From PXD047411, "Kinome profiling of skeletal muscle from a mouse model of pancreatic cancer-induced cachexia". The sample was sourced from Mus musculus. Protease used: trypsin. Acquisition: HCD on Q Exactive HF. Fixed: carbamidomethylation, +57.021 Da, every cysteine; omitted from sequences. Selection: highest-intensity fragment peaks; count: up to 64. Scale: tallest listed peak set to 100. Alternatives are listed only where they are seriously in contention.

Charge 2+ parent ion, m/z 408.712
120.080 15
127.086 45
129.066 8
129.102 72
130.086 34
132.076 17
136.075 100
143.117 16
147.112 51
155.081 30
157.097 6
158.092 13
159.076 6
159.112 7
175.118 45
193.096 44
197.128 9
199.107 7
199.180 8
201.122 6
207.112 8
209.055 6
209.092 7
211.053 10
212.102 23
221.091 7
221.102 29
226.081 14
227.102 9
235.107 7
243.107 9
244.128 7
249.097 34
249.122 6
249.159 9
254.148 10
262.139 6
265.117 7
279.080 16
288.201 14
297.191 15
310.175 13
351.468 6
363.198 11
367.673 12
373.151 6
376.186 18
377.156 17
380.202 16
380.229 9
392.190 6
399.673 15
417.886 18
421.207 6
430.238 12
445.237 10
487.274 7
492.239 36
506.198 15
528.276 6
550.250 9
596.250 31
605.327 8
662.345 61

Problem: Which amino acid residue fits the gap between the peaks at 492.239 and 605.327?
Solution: Gap 113.088: leucine or isoleucine (L/I), residue mass 113.084.

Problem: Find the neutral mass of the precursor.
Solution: 815.409 Da = 2 × (m/z − 1.00728).

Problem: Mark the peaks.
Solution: [(175.118, "y1"), (363.198, "y3"), (492.239, "y4"), (605.327, "y5"), (662.345, "y6"), (380.202, "y7²⁺"), (155.081, "b2"), (212.102, "b3"), (158.092, "y1-NH3"), (127.086, "a2")]

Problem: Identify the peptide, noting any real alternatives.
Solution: {"GPGIESTR": "99%"}

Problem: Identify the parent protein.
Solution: Alpha-protein kinase 3 (Alpk3, Q924C5), residues 378 to 385.

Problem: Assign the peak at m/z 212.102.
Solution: That peak, m/z 212.102, is b3: the first 3 residues (GPG), charge 1+.